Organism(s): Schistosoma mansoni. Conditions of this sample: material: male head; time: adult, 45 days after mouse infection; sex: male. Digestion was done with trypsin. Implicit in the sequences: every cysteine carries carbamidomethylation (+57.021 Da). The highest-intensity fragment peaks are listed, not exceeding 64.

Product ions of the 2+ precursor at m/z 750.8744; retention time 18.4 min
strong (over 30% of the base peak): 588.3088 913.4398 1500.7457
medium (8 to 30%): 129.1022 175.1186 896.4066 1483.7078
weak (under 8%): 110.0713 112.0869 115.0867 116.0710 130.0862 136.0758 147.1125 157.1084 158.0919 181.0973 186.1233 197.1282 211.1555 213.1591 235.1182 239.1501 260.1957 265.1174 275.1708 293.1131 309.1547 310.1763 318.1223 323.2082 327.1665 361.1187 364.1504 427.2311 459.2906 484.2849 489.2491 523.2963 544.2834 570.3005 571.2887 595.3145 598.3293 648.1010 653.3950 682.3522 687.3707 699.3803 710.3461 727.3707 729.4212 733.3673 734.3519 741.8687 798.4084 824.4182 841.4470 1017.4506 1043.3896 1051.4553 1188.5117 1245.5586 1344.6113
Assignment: RVVENEADPTQSR
Estimated confidence: 99%
Elemental formula: C60H101N21O24; Calculated monoisotopic mass: 1499.7328 Da; Precursor error: +0.9 ppm; Explained intensity: 72%; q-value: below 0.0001; Source protein: Ig domain-containing protein (C4Q5U5); Residues: 175-187; Precursor neutral mass: 1499.734 Da
What each peak is: 1500.7457 prec; 588.3088 y5; 913.4398 b8; 896.4066 b8-NH3; 175.1186 y1; 727.3707 b6; 158.0919 y1-NH3; 484.2849 b4; 570.3005 y5-H2O; 798.4084 b7; 112.0869 Imm-R-NH3; 1017.4506 y9; 239.1501 b2-NH3; 157.1084 y1-H2O; 710.3461 b6-NH3; 1245.5586 y11; 309.1547 int PTQ-H2O; 327.1665 int PTQ; 699.3803 a6; 741.8687 prec-H2O^2; 598.3293 b5